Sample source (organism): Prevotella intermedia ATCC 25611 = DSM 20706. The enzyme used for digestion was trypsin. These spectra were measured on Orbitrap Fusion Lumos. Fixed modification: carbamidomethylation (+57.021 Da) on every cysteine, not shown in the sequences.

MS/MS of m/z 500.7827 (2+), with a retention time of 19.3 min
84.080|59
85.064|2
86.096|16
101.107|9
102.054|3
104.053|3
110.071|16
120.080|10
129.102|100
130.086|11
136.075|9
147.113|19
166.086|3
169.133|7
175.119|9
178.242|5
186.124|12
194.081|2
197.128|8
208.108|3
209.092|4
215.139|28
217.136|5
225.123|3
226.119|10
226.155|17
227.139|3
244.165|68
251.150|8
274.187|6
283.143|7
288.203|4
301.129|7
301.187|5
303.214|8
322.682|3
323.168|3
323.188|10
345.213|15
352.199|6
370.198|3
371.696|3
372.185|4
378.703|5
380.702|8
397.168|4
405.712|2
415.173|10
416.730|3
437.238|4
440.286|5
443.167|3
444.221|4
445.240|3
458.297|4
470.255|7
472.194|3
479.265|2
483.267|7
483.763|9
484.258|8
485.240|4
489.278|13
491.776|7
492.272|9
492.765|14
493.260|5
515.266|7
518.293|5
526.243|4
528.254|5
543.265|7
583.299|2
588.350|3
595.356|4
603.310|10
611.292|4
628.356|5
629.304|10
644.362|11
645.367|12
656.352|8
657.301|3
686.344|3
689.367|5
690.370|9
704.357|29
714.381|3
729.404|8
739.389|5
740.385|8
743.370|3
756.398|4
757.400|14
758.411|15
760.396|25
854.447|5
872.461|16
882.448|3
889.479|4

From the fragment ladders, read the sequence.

With a charge of 2+, the precursor at m/z 500.7827 amounts to 999.551 Da as a neutral molecule.

y ions, from the C-terminus, starting at water plus a proton (19.018):
y1 147.113: +128.095 = K
y2 244.165: +97.052 = P
y3 345.213: +101.048 = T
y4 458.297: +113.084 = L/I
y5 595.356: +137.059 = H
y7 872.461: +277.105 = possibly N + Y
From the final y ion to the full peptide (MH+): 128.10 = K

b ions in order from the N-terminus, measured from a proton (1.007):
b ion 543.265: +542.258 = residues not identified by this step
b ion 656.352: +113.087 = L/I
b ion 757.400: +101.048 = T
b ion 854.447: +97.047 = P
Gap between the last b ion and the whole peptide (MH+, less water): 128.10 = K

From these steps alone: K(277.105 Da)HLTPK. Any L could be I.

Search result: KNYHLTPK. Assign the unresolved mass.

NY accounts for the 277.105 gap (calc. 277.106).
Its calculated mass is 999.550 Da, and the precursor gives 999.551.

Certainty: confident, 99%
Ion assignments: [(84.08, "immonium K-NH3"), (86.10, "immonium L/I"), (101.11, "a1"), (110.07, "immonium H"), (129.10, "y1-H2O"), (130.09, "y1-NH3"), (136.08, "immonium Y"), (147.11, "y1"), (226.12, "b2-NH3"), (226.16, "y2-H2O"), (227.14, "y2-NH3"), (244.17, "y2"), (345.21, "y3"), (352.20, "internal HLT"), (370.20, "b6-H2O++"), (415.17, "internal NYH"), (440.29, "y4-H2O"), (458.30, "y4"), (491.78, "prec-H2O++"), (492.27, "prec-NH3++"), (526.24, "b4-NH3"), (528.25, "internal NYHL"), (543.27, "b4"), (595.36, "y5"), (628.36, "a5"), (656.35, "b5"), (729.40, "a6"), (739.39, "b6-H2O"), (757.40, "b6"), (854.45, "b7"), (872.46, "y7")]